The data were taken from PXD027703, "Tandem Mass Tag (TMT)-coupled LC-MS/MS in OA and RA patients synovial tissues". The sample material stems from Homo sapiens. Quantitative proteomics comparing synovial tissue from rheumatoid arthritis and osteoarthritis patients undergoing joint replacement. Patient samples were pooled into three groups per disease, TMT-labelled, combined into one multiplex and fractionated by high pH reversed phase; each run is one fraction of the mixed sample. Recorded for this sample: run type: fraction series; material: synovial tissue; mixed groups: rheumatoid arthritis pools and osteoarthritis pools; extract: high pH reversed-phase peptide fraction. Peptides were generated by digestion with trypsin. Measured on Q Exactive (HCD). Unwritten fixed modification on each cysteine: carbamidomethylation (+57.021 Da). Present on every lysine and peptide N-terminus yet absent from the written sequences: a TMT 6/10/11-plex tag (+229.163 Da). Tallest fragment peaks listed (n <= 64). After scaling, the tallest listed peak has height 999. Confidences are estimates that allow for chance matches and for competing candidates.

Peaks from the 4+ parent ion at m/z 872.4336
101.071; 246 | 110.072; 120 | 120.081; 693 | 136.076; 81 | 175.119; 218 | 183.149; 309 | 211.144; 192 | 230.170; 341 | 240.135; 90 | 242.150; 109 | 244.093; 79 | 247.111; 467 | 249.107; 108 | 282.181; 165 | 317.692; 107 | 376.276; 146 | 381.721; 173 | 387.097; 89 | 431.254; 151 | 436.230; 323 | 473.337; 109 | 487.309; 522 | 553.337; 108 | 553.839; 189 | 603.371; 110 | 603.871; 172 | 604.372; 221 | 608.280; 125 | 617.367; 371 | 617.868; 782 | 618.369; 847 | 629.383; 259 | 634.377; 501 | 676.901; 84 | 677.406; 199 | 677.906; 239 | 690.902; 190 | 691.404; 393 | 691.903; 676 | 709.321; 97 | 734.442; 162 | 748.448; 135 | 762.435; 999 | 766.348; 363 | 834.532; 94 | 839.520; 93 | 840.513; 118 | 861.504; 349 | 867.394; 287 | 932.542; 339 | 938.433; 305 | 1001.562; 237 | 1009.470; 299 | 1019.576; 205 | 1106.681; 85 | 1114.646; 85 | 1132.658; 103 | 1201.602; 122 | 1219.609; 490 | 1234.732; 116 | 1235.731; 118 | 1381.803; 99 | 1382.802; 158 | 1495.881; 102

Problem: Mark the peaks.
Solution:
ion	m/z
b5	762.435
imm F	120.081
b3	487.309
b4	634.377
y12	1219.609
y7	766.348
b6	861.504
whole tag	230.170
b7	932.542
y3	436.230
internal PL-CO	183.149
y9	938.433
y10	1009.470
y8	867.394
imm Q	101.071
b8-H2O	1001.562
y1	175.119
b8	1019.576
internal PL	211.144
internal PLA	282.181
a5	734.442
y5	608.280
y12-H2O	1201.602
internal LQ	242.150
b9	1132.658
y6	709.321
b9-H2O	1114.646
internal QD	244.093

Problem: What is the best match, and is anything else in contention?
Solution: GSLFQVASLQDCFLQQSEPLAATGTGDFNR (very high)

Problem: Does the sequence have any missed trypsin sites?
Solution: None were missed.

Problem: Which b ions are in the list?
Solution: b3, b4, b5, b6, b7, b8 and b9.